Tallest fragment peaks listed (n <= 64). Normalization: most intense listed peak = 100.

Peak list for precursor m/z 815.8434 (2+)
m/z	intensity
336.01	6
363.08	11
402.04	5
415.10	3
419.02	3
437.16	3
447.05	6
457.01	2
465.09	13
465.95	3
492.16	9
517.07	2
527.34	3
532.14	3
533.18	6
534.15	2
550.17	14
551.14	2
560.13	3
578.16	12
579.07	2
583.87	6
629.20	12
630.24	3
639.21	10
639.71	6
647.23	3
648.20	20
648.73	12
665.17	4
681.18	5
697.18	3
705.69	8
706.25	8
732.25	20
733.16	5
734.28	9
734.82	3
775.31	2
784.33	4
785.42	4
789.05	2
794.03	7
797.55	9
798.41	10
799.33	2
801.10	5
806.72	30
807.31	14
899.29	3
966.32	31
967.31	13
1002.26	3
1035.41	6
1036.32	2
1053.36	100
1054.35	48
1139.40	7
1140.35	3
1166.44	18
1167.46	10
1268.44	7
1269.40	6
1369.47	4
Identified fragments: 336.01 [b3], 363.08 [y3], 437.16 [a4], 447.05 [b4-H2O], 465.09 [b4], 465.95 [b4 iso1], 492.16 [y4], 527.34 [y9 2+], 550.17 [a5], 560.13 [b5-H2O], 578.16 [b5], 579.07 [b5 iso1], 583.87 [y10 2+], 629.20 [y5], 630.24 [y5 iso1], 639.21 [y11-H2O 2+], 647.23 [b6-H2O], 648.73 [y11 2+], 665.17 [b6], 705.69 [y12 2+], 732.25 [y6], 733.16 [y6 iso1], 734.28 [y13 2+], 784.33 [a7], 806.72 [precursor-H2O 2+], 899.29 [b8], 966.32 [y8], 967.31 [y8 iso1], 1002.26 [b9], 1035.41 [y9-H2O], 1053.36 [y9], 1054.35 [y9 iso1], 1139.40 [b10], 1140.35 [b10 iso1], 1166.44 [y10], 1167.46 [y10 iso1], 1268.44 [b11], 1269.40 [b11 iso1], 1369.47 [b12]
Call: YGDEISFSCHETSR (confidence 0.99)
Calculated mass: 1629.6729 Da; Bonds covered: 11 of 13; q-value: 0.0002; Order not fixed by the main ion series: F7-S8, S13-R14

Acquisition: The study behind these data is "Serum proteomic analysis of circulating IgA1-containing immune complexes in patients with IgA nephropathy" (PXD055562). The sample was obtained from Homo sapiens. The study asks which serum proteins travel with IgA1 in circulating immune complexes in IgA nephropathy. Serum IgA1 from patients and healthy controls was purified and separated by size exclusion chromatography into three molecular forms: immune complexes, polymeric IgA1 and monomeric IgA1. Each form was proteolytically digested and its proteome profiled by LC-MS. Digestion was done with trypsin. MS instrument: LTQ Orbitrap Velos. MS2 resolution: low (0.5 m/z tolerance).